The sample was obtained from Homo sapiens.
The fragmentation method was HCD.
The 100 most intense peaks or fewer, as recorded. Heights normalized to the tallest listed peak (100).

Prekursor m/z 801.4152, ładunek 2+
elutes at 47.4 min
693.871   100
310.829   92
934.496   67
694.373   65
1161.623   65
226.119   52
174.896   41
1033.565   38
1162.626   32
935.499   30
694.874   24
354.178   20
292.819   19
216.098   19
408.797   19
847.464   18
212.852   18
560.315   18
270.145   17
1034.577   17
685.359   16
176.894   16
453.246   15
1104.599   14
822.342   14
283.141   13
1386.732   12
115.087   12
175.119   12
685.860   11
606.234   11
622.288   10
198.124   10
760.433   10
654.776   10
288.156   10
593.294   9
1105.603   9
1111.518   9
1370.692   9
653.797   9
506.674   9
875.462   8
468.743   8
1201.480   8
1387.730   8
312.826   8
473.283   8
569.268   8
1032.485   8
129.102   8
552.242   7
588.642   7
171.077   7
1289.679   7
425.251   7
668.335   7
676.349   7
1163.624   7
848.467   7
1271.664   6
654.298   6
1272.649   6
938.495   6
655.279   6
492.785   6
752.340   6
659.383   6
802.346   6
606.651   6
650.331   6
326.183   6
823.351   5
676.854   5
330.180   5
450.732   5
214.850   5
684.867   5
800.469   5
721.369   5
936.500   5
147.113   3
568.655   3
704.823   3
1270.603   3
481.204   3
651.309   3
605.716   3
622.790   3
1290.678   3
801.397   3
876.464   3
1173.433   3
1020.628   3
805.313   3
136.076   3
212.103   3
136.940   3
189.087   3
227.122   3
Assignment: TNPQGAVSSTVSGLQR
Conf.: confident, 99%
Close rivals: nothing close
PTMs: none
Calculated mass: 1600.8169 Da
Backbone bonds with an ion: 12 of 15
Protein's organism: Homo sapiens
Observed mass: 1600.816 Da
Annotation: y1 at 175.119, y4 at 473.283, y5 at 560.315, y6 at 659.383, y7 at 760.433, y8 at 847.464, y9 at 934.496, y10 at 1033.565, y11 at 1104.599, y12 at 1161.623, y13 at 1289.679, y14 at 1386.732, y14^2+ at 693.871, b2 at 216.098, b6 at 569.268, b7 at 668.335, y13-18 at 1271.664, y13-17 at 1272.649, y14-18^2+ at 684.867, y14-17^2+ at 685.359, b5-17 at 481.204, b6-17 at 552.242, b7-18 at 650.331, b7-17 at 651.309, int ST-18 at 171.077, int ST at 189.087, int PQ-28 at 198.124, int NP at 212.103, int PQ at 226.119, int STV-18 at 270.145, int PQG at 283.141, int STV at 288.156, int PQGA at 354.178, int PQGAV at 453.246, int PQ 13C at 227.122, y14-17^2+ 13C at 685.860, y14^2+ 13C at 694.373, y14^2+ 13C2 at 694.874, y8 13C at 848.467, y9 13C at 935.499, y9 13C2 at 936.500, y10 13C at 1034.577, y11 13C at 1105.603, y12 13C at 1162.626, y12 13C2 at 1163.624, y13 13C at 1290.678, y14 13C at 1387.730